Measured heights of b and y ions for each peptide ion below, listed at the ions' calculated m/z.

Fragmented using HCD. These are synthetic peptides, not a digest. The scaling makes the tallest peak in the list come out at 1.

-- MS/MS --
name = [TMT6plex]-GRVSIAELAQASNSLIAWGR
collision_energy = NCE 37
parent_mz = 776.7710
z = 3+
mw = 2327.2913
# peak_mz	norm. int.	Annotation
175.119	0.13	y1+
222.150	0.04	b2++
232.140	0.13	y2+
315.200	0.04	b4++
371.742	0.03	b5++
407.261	0.09	b6++
418.220	0.13	y3+
443.293	0.01	b2+
471.782	1.00	b7++
489.257	0.32	y4+
528.324	0.62	b8++
542.361	0.01	b3+
563.843	0.57	b9++
602.341	0.21	y5+
627.872	0.65	b10++
629.393	0.03	b4+
663.391	0.25	b11++
706.907	0.09	b12++
715.425	0.11	y6+
742.477	0.02	b5+
763.928	0.08	b13++
802.457	0.16	y7+
807.444	0.13	b14++
813.514	0.04	b6+
863.986	0.05	b15++
916.500	0.13	y8+
920.528	0.03	b16++
942.557	0.19	b7+
956.047	0.01	b17++
1003.532	0.32	y9+
1055.641	0.07	b8+
1074.569	0.26	y10+
1077.597	0.02	b19++
1126.678	0.11	b9+
1202.628	0.13	y11+
1254.737	0.02	b10+
1273.665	0.08	y12+
1386.749	0.02	y13+

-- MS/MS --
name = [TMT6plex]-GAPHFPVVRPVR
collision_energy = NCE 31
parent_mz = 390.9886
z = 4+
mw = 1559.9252
# peak_mz	norm. int.	Annotation
120.081	0.16	imm. F
175.119	0.10	y1+
274.848	0.03	y7+++
287.192	0.04	b1+
296.674	0.32	b4++
313.708	0.02	y5++
358.229	0.63	b2+
363.243	0.05	y6++
369.558	0.02	y9+++
370.208	0.04	b5++
371.240	0.08	y3+
401.908	0.02	y10+++
411.769	1.00	y7++
418.734	0.01	b6++
455.282	0.29	b3+
468.269	0.02	b7++
485.303	0.45	y8++
553.833	0.07	y9++
592.340	0.13	b4+
602.359	0.02	y10++
626.410	0.01	y5+
725.478	0.01	y6+
822.531	0.03	y7+

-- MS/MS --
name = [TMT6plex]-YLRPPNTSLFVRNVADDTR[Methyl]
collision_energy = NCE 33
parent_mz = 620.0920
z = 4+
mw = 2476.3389
# peak_mz	norm. int.	Annotation
189.135	0.06	y1+
290.182	0.78	y2+
331.713	0.10	b3++
393.234	0.06	b1+
405.209	0.04	y3+
485.787	0.03	b6++
506.318	0.06	b2+
520.236	0.01	y4+
536.311	0.03	b7++
558.661	0.04	b12+++
579.827	0.06	b8++
591.273	0.02	y5+
605.983	0.12	y16+++
636.369	0.12	b9++
660.357	0.04	y11++
662.419	0.02	b3+
691.720	0.10	b16+++
695.711	0.03	y18+++
703.873	0.03	y12++
709.903	0.16	b10++
730.062	1.00	b17+++
754.397	0.06	y13++
759.438	0.15	b11++
763.745	0.02	b18+++
804.385	0.01	y7+
859.945	0.02	y15++
908.471	0.05	y16++

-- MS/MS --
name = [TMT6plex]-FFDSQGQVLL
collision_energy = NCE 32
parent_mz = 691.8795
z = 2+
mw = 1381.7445
# peak_mz	norm. int.	Annotation
132.102	0.04	y1+
245.186	0.35	y2+
344.254	0.04	y3+
377.239	0.07	b1+
524.307	0.07	b2+
639.334	0.48	b3+
726.366	0.36	b4+
854.425	0.37	b5+
911.446	0.27	b6+
1039.505	1.00	b7+
1138.573	0.39	b8+

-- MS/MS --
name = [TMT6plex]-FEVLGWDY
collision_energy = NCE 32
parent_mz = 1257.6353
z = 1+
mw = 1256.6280
# peak_mz	norm. int.	Annotation
377.239	0.18	b1+
506.281	1.00	b2+
605.350	0.96	b3+
718.434	0.67	b4+
775.455	0.61	b5+
961.534	0.16	b6+
1076.561	0.44	b7+

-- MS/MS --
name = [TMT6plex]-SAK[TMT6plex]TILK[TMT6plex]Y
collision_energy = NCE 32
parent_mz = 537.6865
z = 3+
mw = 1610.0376
# peak_mz	norm. int.	Annotation
317.202	0.19	b1+
373.252	0.26	b3++
388.239	0.13	b2+
423.776	0.42	b4++
480.318	1.00	b5++
536.860	0.92	b6++
539.339	0.62	y2+
612.410	0.26	y6++
647.929	0.40	y7++
652.423	0.82	y3+
765.507	0.24	y4+
866.555	0.20	y5+
959.629	0.06	b5+
1072.713	0.11	b6+

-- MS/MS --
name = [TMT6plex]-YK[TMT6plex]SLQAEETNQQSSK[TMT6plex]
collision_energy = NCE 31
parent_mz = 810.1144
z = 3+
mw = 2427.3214
# peak_mz	norm. int.	Annotation
376.276	0.38	y1+
463.308	0.38	y2+
475.807	0.25	b4++
539.837	0.62	b5++
550.340	1.00	y3+
575.355	0.38	b6++
639.877	0.62	b7++
678.398	0.62	y4+
704.398	0.75	b8++
754.922	0.62	b9++
806.457	0.38	y5+
811.943	0.50	b10++
875.972	0.62	b11++
920.500	0.38	y6+
940.002	0.38	b12++
1021.548	0.25	y7+
1078.666	0.12	b5+
1150.590	0.12	y8+
1278.746	0.12	b7+
1350.670	0.12	y10+
1407.788	0.12	b8+

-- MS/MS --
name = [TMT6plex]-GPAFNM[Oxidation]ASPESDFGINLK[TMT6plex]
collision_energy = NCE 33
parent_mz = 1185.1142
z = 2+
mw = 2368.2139
# peak_mz	norm. int.	Annotation
287.192	0.36	b1+
376.276	1.00	y1+
384.244	0.05	b2+
455.282	0.43	b3+
489.360	0.45	y2+
602.350	0.45	b4+
603.403	0.84	y3+
716.393	0.43	b5+
773.508	0.34	y5+
863.428	0.13	b6+
920.577	0.81	y6+
934.465	0.21	b7+
1021.497	0.37	b8+
1035.604	0.12	y7+
1042.022	0.04	y17++
1122.636	0.23	y8+
1247.593	0.07	b10+
1251.678	0.04	y9+
1348.731	0.44	y10+
1435.763	0.16	y11+
1449.652	0.09	b12+
1506.800	0.11	y12+

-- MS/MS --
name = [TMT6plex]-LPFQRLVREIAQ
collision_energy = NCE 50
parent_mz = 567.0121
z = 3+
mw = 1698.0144
# peak_mz	norm. int.	Annotation
147.076	0.26	y1+
218.114	0.08	y2+
343.254	1.00	b1+
436.271	0.13	b5++
440.307	0.05	b2+
492.813	0.04	b6++
542.347	0.06	b7++
587.375	0.16	b3+
616.341	0.04	y5+
678.891	0.03	y11++
715.410	0.08	y6+
828.494	0.05	y7+

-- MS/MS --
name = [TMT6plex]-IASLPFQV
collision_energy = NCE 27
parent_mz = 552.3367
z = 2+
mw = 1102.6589
# peak_mz	norm. int.	Annotation
118.086	0.01	y1+
246.145	0.16	y2+
343.254	0.02	b1+
490.266	0.14	y4+
501.323	0.07	b3+
614.407	1.00	b4+
858.529	0.36	b6+

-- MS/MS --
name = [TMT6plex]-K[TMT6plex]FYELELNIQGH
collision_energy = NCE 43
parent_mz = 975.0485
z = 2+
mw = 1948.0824
# peak_mz	norm. int.	Annotation
156.077	1.00	y1+
213.098	0.34	y2+
341.157	0.04	y3+
454.241	0.02	y4+
587.428	0.26	b1+
634.868	0.55	b6++
691.410	0.12	b7++
734.497	0.11	b2+
748.432	0.07	b8++
897.560	0.09	b3+
1026.602	0.21	b4+
1139.687	0.09	b5+
1268.729	0.13	b6+
1381.813	0.03	b7+
1495.856	0.04	b8+